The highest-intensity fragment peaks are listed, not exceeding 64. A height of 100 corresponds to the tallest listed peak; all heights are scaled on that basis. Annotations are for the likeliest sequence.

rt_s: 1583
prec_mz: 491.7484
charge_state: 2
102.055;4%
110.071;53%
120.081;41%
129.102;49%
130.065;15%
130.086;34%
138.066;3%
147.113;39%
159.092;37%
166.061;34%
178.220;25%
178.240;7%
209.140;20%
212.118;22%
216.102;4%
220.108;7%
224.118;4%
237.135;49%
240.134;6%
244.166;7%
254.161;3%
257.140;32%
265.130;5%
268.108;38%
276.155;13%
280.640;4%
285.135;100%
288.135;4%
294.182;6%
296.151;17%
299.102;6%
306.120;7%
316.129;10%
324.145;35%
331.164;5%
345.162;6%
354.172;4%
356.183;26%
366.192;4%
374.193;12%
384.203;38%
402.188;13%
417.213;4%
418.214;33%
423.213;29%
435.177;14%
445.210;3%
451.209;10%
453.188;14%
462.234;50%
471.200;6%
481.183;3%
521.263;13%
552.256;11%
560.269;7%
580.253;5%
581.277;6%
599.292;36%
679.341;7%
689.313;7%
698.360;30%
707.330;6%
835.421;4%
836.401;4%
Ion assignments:
y_1	147.113
y_2	276.155
y_3	462.234
y_4	599.292
y_5	698.360
y_6	835.421
y_6(2+)	418.214
b_2	285.135
b_3	384.203
b_4	521.263
b_5(2+)	354.172
y_1-H2O	129.102
y_1-NH3	130.086
y_3-NH3	445.210
y_4-H2O	581.277
b_3-H2O	366.192
a_2	257.140
int HV-CO	209.140
int HV	237.135
int WE-CO	288.135
int HW-CO	296.151
int WE	316.129
int HW	324.145
int HVH	374.193
int VHW	423.213
int HWE-H2O	435.177
int HWE	453.188
int VHWE	552.256
int HVHW	560.269
imm(E)	102.055
imm(H)	110.071
imm(F)	120.081
imm(W)	159.092
Leading candidate: FHVHWEK, probability 0.99
Theoretical neutral mass: 981.4821 Da
Precursor error: +0.2 ppm
Explained intensity: 73%
Bond coverage: 6 of 6
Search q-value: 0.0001
Precursor neutral mass: 981.482 Da
Order not shown by the fragments: none

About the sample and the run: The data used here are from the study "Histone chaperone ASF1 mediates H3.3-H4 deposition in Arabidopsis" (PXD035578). Origin (species): Arabidopsis thaliana. Recorded for this sample: strain: Col-0; method: IP-MS, 140 min gradient, Orbitrap. Proteins were subjected to digestion with trypsin. These are HCD spectra.